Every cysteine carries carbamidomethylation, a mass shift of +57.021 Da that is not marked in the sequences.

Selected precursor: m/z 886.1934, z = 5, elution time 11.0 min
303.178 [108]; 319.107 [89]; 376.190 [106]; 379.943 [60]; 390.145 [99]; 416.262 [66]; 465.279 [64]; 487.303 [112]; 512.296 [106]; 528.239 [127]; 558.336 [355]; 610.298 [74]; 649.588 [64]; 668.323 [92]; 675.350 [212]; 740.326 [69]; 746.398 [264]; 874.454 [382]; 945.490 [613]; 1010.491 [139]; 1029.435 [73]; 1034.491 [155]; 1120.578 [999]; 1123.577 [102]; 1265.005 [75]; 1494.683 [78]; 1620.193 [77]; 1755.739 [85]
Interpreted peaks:
319.107: b3
390.145: b4
512.296: y4
675.350: y5
746.398: y6
874.454: y7
945.490: y8
Best candidate: M[+15.9949]GNANMIDSMIHDGLWDAFNDYHM[+15.9949]GITADNVAQAYHISR (confidence 0.20); M[+15.9949]GNANMIDSM[+15.9949]IHDGLWDAFNDYHMGITADNVAQAYHISR (confidence 0.20); M[+15.9949]GNANM[+15.9949]IDSMIHDGLWDAFNDYHMGITADNVAQAYHISR (confidence 0.15)
Localization is not certain.

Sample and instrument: Sample conditions: organism: Helicobacter pylori. The digest was prepared with trypsin.